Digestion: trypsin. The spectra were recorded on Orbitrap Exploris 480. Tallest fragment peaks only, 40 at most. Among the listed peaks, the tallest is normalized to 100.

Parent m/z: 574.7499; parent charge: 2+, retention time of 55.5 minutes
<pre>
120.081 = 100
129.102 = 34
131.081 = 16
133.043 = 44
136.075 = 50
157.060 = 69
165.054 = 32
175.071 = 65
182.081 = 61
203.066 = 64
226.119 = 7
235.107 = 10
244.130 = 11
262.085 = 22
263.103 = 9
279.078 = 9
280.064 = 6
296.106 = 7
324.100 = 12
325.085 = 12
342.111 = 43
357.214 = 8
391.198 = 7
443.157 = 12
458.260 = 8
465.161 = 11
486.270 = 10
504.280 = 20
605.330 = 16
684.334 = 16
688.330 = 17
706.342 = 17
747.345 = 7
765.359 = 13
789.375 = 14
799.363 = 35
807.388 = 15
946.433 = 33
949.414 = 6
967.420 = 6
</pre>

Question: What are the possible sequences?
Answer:
#1 SDFDKLTC(cam)Y (confident)

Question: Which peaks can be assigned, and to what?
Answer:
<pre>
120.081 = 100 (imm F)
129.102 = 34 (?)
131.081 = 16 (?)
133.043 = 44 (imm C(cam))
136.075 = 50 (imm Y)
157.060 = 69 (?)
165.054 = 32 (?)
175.071 = 65 (a2)
182.081 = 61 (y1)
203.066 = 64 (b2)
226.119 = 7 (?)
235.107 = 10 (int. DF-CO)
244.130 = 11 (int. DK)
262.085 = 22 (int. TC(cam))
263.103 = 9 (int. DF)
279.078 = 9 (?)
280.064 = 6 (?)
296.106 = 7 (?)
324.100 = 12 (y2-H2O)
325.085 = 12 (?)
342.111 = 43 (y2)
357.214 = 8 (int. DKL)
391.198 = 7 (int. FDK)
443.157 = 12 (y3)
458.260 = 8 (int. DKLT)
465.161 = 11 (b4)
486.270 = 10 (?)
504.280 = 20 (int. FDKL)
605.330 = 16 (?)
684.334 = 16 (y5)
688.330 = 17 (b6-H2O)
706.342 = 17 (b6)
747.345 = 7 (?)
765.359 = 13 (?)
789.375 = 14 (b7-H2O)
799.363 = 35 (y6)
807.388 = 15 (b7)
946.433 = 33 (y7)
949.414 = 6 (b8-H2O)
967.420 = 6 (b8)
</pre>

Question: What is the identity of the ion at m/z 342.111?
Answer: The identity of the m/z 342.111 peak is y2: the last 2 residues (CY), charge 1+.

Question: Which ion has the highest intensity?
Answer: m/z 120.081 represents imm F, namely the immonium ion of phenylalanine.

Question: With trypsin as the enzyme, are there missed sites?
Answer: Yes, 1; the enzyme did not cut after K5.